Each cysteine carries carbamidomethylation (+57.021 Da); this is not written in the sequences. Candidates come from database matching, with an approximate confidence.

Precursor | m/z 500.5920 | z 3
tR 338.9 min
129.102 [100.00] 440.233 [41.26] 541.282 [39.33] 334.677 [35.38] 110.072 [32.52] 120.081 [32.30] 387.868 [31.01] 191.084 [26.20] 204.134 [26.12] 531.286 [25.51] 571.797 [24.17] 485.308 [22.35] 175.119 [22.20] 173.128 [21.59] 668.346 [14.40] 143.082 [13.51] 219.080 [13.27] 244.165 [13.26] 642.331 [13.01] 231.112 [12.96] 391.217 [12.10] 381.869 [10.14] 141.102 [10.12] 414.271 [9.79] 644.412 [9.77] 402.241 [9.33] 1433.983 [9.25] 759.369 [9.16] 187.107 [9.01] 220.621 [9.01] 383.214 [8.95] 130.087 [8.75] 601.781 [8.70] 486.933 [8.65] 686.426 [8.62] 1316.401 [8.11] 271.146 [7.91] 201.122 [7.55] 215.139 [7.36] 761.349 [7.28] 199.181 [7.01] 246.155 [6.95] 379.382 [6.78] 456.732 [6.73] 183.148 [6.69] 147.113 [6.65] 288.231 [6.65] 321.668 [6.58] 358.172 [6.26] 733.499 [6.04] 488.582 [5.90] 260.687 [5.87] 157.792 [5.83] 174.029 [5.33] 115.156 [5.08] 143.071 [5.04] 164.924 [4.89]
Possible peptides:
* (-17.03)-QFVSAKDVTTGHAR - 99%
Theoretical neutral mass: 1498.7528 Da
Matched intensity: 32%
Cleavages seen: 8 of 13
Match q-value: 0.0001
Stretches of unproven order: Q1-V3, S4-D7
Marked peaks:
y1: 175.119
y2: 246.155
y3: 383.214
y4: 440.233
y4++: 220.621
y5: 541.282
y5++: 271.146
y6: 642.331
y6++: 321.668
y11++: 571.797
b3: 358.172
b7: 759.369
a2: 231.112
Imm-H: 110.072
Imm-F: 120.081

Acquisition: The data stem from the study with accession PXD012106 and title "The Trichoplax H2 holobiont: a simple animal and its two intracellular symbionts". Organism(s): Trichoplax sp. H2. The sample: material: whole animals. The sample was digested using trypsin. MS2 spectra: HCD, acquired on Q Exactive.